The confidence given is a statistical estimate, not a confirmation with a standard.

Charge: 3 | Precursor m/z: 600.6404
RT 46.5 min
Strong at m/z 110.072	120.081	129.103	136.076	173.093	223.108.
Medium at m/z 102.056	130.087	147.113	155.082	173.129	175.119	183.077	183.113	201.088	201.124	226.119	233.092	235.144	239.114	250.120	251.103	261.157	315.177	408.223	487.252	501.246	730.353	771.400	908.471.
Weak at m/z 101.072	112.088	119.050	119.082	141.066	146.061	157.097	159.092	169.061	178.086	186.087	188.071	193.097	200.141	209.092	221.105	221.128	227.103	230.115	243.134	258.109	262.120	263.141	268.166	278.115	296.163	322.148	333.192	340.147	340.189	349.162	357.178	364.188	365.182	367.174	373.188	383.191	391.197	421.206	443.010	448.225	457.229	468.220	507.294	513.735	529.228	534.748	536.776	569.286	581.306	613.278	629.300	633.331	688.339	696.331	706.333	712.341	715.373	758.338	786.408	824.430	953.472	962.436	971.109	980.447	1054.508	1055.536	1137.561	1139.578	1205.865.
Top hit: EAISYVTQHTYVFNK
Reliability: firm
Other candidates: n/a
Monoisotopic mass: 1798.8890 Da | Mass error: +5.8 ppm | Protein: ABC transporter ATP-binding protein (FUT82_04295, A0A0B7GTA9) | Order not fixed by the main ion series: E1-A2, I3-V6, T7-Q8, T10-Y11
Fragment annotation: immonium Y (136.076); y1-H2O (129.103); int SY-CO (223.108); immonium H (110.072); immonium F (120.081); a2 (173.093); y2 (261.157); int SY (251.103); int IS (201.124); b2 (201.088); y1 (147.113); a1 (102.056); b2-H2O (183.077); y1-NH3 (130.087); int IS-H2O (183.113); y6 (771.400); int HTYV (501.246); y3 (408.223); int IS-CO (173.129); int YV-CO (235.144); int SY-H2O (233.092); int HT (239.114); y7 (908.471); y9 (1137.561); b4-H2O (383.191); y4 (507.294); immonium Q (101.072); int TQ (230.115); y9²⁺ (569.286); int HT-H2O (221.105); int TQH (367.174); int ISY (364.188); b12-NH3²⁺ (688.339); int TQH-H2O (349.162); b3-H2O (296.163); y3-NH3 (391.197); int FN (262.120); int TQHT (468.220); int YV (263.141)

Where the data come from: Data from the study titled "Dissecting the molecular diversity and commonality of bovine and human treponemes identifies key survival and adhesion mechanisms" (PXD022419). Sample conditions: material: cell pellet. The digesting enzyme was trypsin. The spectra were recorded on Q Exactive.